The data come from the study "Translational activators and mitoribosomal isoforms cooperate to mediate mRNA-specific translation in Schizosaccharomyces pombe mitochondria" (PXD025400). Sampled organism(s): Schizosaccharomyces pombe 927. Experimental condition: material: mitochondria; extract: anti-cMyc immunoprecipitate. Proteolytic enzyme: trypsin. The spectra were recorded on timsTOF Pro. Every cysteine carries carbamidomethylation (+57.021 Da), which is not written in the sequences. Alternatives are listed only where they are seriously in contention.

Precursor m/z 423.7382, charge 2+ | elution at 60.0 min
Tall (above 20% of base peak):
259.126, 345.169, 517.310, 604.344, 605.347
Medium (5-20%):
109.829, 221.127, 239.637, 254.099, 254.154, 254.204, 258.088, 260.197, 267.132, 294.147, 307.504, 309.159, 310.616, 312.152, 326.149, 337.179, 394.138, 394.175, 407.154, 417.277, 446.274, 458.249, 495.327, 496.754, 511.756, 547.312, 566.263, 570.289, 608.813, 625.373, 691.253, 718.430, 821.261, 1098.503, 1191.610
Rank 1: ELSAWIK (confidence 0.95)
Modified residues: none; Chemical formula: C40H63N9O11; Monoisotopic mass: 845.4647 Da; Intensity explained: 26%; Bond coverage: 4 of 6; From protein: Stress response protein ish1 (ish1, Q9Y7X6); Protein's organism: Schizosaccharomyces pombe; Neutral mass: 845.462 Da; Residues the ladder does not order: E1-L2, I6-K7
Assignments: 260.197 [y2], 446.274 [y3], 517.310 [y4], 604.344 [y5], 312.152 [b3-H2O]